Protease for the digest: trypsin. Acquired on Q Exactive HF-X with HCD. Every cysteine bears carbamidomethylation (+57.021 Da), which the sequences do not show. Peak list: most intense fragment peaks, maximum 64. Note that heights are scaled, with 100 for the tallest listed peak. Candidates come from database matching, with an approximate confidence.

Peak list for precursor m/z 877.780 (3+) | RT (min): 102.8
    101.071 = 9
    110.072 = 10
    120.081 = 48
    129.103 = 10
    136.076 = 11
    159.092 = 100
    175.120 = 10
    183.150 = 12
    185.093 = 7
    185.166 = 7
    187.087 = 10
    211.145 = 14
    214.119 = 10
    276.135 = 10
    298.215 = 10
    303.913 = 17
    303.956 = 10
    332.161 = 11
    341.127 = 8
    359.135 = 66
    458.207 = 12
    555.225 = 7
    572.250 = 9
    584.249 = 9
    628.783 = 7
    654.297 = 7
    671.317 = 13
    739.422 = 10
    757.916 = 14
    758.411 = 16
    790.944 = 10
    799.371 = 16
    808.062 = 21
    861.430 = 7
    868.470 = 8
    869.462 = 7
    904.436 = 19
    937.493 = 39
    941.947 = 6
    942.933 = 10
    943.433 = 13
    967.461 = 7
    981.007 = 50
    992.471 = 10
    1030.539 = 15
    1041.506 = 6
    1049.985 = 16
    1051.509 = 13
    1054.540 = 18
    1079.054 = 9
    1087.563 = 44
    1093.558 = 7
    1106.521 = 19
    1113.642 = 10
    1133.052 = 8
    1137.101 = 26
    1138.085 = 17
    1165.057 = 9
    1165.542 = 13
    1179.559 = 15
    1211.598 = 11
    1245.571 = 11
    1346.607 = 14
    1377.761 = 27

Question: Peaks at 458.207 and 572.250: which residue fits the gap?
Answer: That is a gap of 114.043, so it matches asparagine (N) (residue mass 114.043).

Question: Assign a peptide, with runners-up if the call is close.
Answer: DGWVNVSPFDHPLIWEGHASLVR
Match confidence: firm
Alternatives: -

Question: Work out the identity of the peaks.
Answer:
159.092  immonium W
359.135  b(3)
981.007  y(17) 2+
120.081  immonium F
1087.563  y(19) 2+
937.493  y(16) 2+
1377.761  y(12)
1137.101  y(20) 2+
1054.540  y(9)
758.411  y(13) 2+ 13C
1030.539  y(18) 2+
1179.559  b(21) 2+
757.916  y(13) 2+
211.145  internal PL
671.317  b(6)
183.150  internal PL-CO
458.207  b(4)
332.161  internal SPF
110.072  immonium H
739.422  y(7)
214.119  internal VN
175.120  y(1)
1079.054  y(19)-NH3 2+
572.250  b(5)
341.127  b(3)-H2O
868.470  y(8)
185.093  internal SP
555.225  b(5)-NH3
654.297  b(6)-NH3

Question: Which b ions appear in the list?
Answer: b3, b4, b5, b6 and b21.

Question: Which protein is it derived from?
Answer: Serine dehydratase-like (Sdsl, Q8R238), residues 134 to 156.